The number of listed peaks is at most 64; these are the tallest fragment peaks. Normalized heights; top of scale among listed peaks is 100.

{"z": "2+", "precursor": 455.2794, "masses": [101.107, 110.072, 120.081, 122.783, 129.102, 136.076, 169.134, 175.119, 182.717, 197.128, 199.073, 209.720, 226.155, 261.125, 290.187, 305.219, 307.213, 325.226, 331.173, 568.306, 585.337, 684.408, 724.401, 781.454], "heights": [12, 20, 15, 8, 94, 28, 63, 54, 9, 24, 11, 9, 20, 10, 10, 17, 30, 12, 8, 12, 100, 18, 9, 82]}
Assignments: y1 +R (175.119), y5 (585.337), y6 +V (684.408), y7 +P (781.454), b2 +KP (226.155), b3 +V (325.226), y5-17 (568.306), b3-18 (307.213), a1 (101.107), int. PV-28 (169.134), int. PV (197.128)
Sequences that fit:
#1 KPVPALER | 99%
Modified residues: none
Molecular formula: C41H72N12O11
Calculated monoisotopic mass: 908.5444 Da
Intensity explained: 63%
Bonds covered: 4 of 7
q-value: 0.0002
Protein's organism: Cupriavidus necator
Observed mass: 908.544 Da
Order not shown by the fragments: P4-E7

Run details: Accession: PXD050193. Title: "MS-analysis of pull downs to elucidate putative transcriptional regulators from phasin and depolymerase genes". Organism: Cupriavidus necator H16. Conditions of this sample: strain: Re2058/pCB113 (derived from H16); material: promoter pull-down eluate from crude protein extract; medium: mineral salts medium with canola oil and urea; treatment: promoter DNA pull-down. Digest: trypsin. Measurements were performed with Q Exactive HF as the instrument. Peaks come from MaxQuant's processed lists, in which most multiply charged fragments are given as 1+.